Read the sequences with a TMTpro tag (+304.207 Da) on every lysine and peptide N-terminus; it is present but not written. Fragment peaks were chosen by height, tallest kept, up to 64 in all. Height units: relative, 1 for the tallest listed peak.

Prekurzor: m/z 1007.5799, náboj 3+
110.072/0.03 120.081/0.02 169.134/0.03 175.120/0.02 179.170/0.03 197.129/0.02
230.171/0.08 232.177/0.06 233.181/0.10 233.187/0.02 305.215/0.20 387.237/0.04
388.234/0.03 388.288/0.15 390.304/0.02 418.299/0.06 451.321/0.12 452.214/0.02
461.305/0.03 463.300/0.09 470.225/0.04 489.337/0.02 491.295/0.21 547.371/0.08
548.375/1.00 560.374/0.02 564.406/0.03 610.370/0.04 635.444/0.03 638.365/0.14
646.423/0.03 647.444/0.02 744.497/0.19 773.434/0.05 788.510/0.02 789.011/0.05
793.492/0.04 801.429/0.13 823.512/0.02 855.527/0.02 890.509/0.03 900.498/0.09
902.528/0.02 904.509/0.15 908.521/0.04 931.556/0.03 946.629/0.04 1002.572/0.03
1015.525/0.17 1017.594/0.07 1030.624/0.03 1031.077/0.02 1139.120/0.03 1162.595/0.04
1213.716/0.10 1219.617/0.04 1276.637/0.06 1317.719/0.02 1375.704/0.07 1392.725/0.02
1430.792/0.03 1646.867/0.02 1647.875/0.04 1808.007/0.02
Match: WFYVDFGGVKPVGSEPVPK
Confidence: 0.99
PTMs: only the fixed ones
Molecular formula: C127[13C]21H221N25[15N]6O35
Mass error: +6.1 ppm
Matched intensity: 71%
Bonds covered: 16 of 18
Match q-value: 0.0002
Protein: Electrogenic aspartate/glutamate antiporter SLC25A13, mitochondrial (Slc25a13, Q9QXX4)
Protein positions: 607-625
Organism: Mus musculus
Measured neutral mass: 3019.718 Da
Residues the ladder does not order: P11-V12, S14-E15
Fragment annotation:
ion	m/z
imm. F	120.081
int PV-CO	169.134
int PV	197.129
intact tag	305.215
y1	451.321
a1	463.300
int PVGSE	470.225
b1	491.295
y2	548.375
a2	610.370
b2	638.365
int GGVK	646.423
y3	647.444
y4	744.497
a3	773.434
b3	801.429
y10²⁺	823.512
y5-H2O	855.527
b4	900.498
b10²⁺	904.509
b12²⁺	1002.572
b5	1015.525
y7	1017.594
b13²⁺	1031.077
b15²⁺	1139.120
b6	1162.595
y9	1213.716
b7	1219.617
b8	1276.637
b9	1375.704
b10	1808.007

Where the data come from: Species sampled: Mus musculus. Sample details: run type: fraction series; material: liver; fraction: 22. Digestion of the proteins employed trypsin. For these measurements the instrument was Orbitrap Exploris 480 and fragmentation was done by HCD.